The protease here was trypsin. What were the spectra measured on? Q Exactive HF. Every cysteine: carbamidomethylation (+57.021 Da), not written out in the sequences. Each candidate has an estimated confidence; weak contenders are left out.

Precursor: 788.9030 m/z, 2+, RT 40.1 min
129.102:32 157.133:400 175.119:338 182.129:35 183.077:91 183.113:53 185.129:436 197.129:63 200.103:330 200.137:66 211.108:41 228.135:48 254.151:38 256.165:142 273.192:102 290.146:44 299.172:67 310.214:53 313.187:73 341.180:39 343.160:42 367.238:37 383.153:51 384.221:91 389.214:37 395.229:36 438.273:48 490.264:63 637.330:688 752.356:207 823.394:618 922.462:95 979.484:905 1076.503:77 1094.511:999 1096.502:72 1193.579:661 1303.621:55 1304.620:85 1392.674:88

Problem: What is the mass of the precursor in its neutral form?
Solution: By the relation M = (m/z − 1.00728) × 2, M is 1575.791 Da.

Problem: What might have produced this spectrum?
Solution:
1. ALAQVDGVADFTVDR, 99%

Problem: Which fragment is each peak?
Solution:
175.119,y1 +R
290.146,y2 +D
389.214,y3 +V
490.264,y4 +T
637.330,y5 +F
752.356,y6 +D
823.394,y7 +A
922.462,y8 +V
979.484,y9 +G
1094.511,y10 +D
1193.579,y11 +V
1392.674,y13 +AQ
185.129,b2 +AL
256.165,b3 +A
384.221,b4 +Q
1076.503,y10-H2O
1303.621,y12-H2O
1304.620,y12-NH3
157.133,a2
200.103,internal AQ
200.137,internal QV-CO
228.135,internal QV
299.172,internal AQV
313.187,internal LAQ
343.160,internal QVD